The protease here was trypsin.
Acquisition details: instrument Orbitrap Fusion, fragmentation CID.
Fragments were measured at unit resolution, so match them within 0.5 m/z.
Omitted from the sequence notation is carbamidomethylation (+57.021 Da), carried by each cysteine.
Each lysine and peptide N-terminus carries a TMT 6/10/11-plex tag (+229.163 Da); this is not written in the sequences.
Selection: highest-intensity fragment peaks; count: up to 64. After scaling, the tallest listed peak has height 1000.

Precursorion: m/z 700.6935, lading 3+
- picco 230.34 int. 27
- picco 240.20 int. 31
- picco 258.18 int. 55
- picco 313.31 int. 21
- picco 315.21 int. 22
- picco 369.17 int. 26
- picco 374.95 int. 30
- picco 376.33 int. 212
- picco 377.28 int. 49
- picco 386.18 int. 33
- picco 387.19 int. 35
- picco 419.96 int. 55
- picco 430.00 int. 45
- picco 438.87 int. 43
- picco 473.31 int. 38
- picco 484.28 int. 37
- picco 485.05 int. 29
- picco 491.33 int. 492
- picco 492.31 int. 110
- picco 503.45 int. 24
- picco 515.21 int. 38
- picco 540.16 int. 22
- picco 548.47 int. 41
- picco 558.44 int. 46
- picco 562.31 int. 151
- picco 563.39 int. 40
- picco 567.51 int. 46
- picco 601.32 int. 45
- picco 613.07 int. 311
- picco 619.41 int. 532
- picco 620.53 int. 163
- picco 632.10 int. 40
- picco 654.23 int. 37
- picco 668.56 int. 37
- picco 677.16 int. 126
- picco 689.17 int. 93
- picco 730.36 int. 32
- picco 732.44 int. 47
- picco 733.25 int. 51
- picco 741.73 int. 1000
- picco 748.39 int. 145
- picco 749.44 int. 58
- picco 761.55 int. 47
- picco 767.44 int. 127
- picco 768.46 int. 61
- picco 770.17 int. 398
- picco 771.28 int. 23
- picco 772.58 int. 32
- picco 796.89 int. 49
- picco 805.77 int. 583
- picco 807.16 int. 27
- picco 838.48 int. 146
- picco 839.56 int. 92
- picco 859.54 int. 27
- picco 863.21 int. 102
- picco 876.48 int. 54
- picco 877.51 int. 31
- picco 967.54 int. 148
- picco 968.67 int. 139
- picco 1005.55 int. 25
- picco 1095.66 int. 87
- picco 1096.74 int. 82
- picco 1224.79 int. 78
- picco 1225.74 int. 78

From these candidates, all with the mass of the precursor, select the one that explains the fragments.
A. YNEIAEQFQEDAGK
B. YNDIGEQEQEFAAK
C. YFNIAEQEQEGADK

Choose C, YFNIAEQEQEGADK. b and y ions with a match: 9 for A, 1 for B and 19 for C.

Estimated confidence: 0.99
Interpreted peaks: [(376.33, "y1"), (491.33, "y2"), (562.31, "y3"), (619.41, "y4"), (748.39, "y5"), (876.48, "y6"), (438.87, "y6++"), (1005.55, "y7"), (503.45, "y7++"), (567.51, "y8++"), (767.44, "b4"), (838.48, "b5"), (967.54, "b6"), (1095.66, "b7"), (548.47, "b7++"), (613.07, "b8++"), (677.16, "b9++"), (741.73, "b10++"), (770.17, "b11++"), (805.77, "b12++"), (863.21, "b13++"), (473.31, "y2-H2O"), (859.54, "y6-NH3"), (377.28, "y1 isotope"), (492.31, "y2 isotope"), (563.39, "y3 isotope"), (620.53, "y4 isotope"), (768.46, "b4 isotope"), (839.56, "b5 isotope"), (877.51, "y6 isotope")]